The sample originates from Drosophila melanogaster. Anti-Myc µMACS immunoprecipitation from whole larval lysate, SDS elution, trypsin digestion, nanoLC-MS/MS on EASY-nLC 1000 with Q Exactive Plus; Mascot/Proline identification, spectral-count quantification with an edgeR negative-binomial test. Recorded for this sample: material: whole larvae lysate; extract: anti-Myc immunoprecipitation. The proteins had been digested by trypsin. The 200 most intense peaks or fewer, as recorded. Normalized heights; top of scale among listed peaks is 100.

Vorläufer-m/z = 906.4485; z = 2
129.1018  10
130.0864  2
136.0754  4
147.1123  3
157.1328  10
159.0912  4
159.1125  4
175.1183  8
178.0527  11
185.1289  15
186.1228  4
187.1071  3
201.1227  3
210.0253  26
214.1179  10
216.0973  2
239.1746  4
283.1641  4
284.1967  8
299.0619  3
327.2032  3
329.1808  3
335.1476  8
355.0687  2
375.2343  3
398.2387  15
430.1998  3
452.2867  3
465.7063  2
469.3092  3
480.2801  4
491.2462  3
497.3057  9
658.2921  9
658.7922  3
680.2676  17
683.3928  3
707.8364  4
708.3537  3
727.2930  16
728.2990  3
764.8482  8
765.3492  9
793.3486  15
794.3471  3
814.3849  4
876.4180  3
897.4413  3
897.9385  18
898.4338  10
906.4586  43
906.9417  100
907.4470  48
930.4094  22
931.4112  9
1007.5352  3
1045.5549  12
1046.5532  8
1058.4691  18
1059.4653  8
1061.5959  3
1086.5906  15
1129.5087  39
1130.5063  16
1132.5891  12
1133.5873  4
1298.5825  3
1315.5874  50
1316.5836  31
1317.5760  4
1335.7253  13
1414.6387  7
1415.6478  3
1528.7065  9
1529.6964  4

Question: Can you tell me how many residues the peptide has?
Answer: Residue count: 15.

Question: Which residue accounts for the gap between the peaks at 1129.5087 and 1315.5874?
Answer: Observed 186.0787, residue mass 186.0793, matched to tryptophan (W).

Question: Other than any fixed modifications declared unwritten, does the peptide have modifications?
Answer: Yes. What should be reported: carbamidomethylation on C14.

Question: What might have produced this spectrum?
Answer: ALVNVWAQHLSEEC[Carbamidomethyl]R - high

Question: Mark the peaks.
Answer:
1315.5874	y10
1129.5087	y9
1316.5836	y10 iso1
930.4094	y7
1058.4691	y8
897.9385	prec-NH3^2
680.2676	y5
1130.5063	y9 iso1
398.2387	b4
793.3486	y6
185.1289	b2
157.1328	a2
214.1179	VN internal
898.4338	prec-NH3^2 iso1
765.3492	y12^2 iso1
658.2921	y10^2
497.3057	b5
1528.7065	y12
931.4112	y7 iso1
1059.4653	y8 iso1
335.1476	y2
284.1967	b3
175.1183	y1
764.8482	y12^2
1414.6387	y11
480.2801	b5-NH3
814.3849	y13^2
707.8364	y11^2
186.1228	VN-CO internal
159.0912	imm(W)
1317.5760	y10 iso2
794.3471	y6 iso1
897.4413	prec-H2O^2
201.1227	LS internal
1415.6478	y11 iso1
658.7922	y10^2 iso1
1298.5825	y10-NH3
469.3092	a5
683.3928	b6
327.2032	LVN internal
465.7063	y7^2

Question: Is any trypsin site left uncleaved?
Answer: The peptide contains none.

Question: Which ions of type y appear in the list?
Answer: y1, y2, y5, y6, y7, y8, y9, y10, y11, y12 and y13.

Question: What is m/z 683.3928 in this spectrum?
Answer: m/z 683.3928 is assigned as b6, that is, the first 6 residues (ALVNVW), charge 1+.